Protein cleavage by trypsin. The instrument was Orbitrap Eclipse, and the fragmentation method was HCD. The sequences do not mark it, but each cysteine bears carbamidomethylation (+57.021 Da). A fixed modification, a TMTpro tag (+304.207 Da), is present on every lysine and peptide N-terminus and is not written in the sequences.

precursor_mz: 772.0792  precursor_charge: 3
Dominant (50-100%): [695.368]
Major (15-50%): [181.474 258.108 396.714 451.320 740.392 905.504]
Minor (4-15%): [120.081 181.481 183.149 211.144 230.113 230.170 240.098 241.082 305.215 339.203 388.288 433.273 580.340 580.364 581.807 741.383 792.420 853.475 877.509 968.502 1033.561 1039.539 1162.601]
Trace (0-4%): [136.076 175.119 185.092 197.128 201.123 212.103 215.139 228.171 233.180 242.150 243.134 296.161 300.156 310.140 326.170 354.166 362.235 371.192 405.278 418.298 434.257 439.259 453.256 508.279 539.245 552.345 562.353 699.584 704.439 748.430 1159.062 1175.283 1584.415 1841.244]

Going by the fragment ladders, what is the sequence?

A neutral mass of 2313.216 Da follows from the precursor at m/z 772.0792 with charge 3+.

Stepping through the y ions from the C-terminus, beginning from water plus a proton (19.018):
y1 451.320: +432.302 = K(+304.21)
y2 580.364: +129.044 = E
y3 740.392: +160.028 = C(+57.02)
y4 853.475: +113.083 = L/I
y5 968.502: +115.027 = D
y6 1039.539: +71.037 = A
From the last y ion up to MH+: 1274.68 = a gap, left open

Starting from a proton (1.007), the b series reads from the N-terminus:
b1 362.235: +361.228 = G with the terminal +304.21
b2 433.273: +71.038 = A
b3 580.340: +147.067 = F
b4 695.368: +115.028 = D
b5 792.420: +97.052 = P
b6 905.504: +113.084 = L/I
b7 1033.561: +128.057 = Q
b8 1162.601: +129.040 = E

b 1162.601 plus y 1039.539 differs from the neutral mass plus two protons by 113.09 = L/I

Calculated mass 2313.217 Da; matched peptide GAFDPIQEIADICEK. The masses do not tell L from I, so that choice is not read from the ladders.

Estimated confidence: confident, 99%
Matched peaks: b4 = 695.368; b6 = 905.504; y1 = 451.320; y3 = 740.392; int(QE) = 258.108; b5 = 792.420; b2 = 433.273; b3 = 580.340; y2 = 580.364; int(PI-28) = 183.149; immonium F = 120.081; a6 = 877.509; int(PIQ) = 339.203; whole tag = 305.215; int(QE-18) = 240.098; y5 = 968.502; b7 = 1033.561; y4 = 853.475; int(PI) = 211.144; y6 = 1039.539; b8 = 1162.601; int(QE-28) = 230.113; b1 = 362.235; int(EI) = 243.134; a2 = 405.278; y2-18 = 562.353; int(IQ) = 242.150; int(EI-28) = 215.139; int(IQE) = 371.192; int(IAD) = 300.156; a3 = 552.345; int(DPI) = 326.170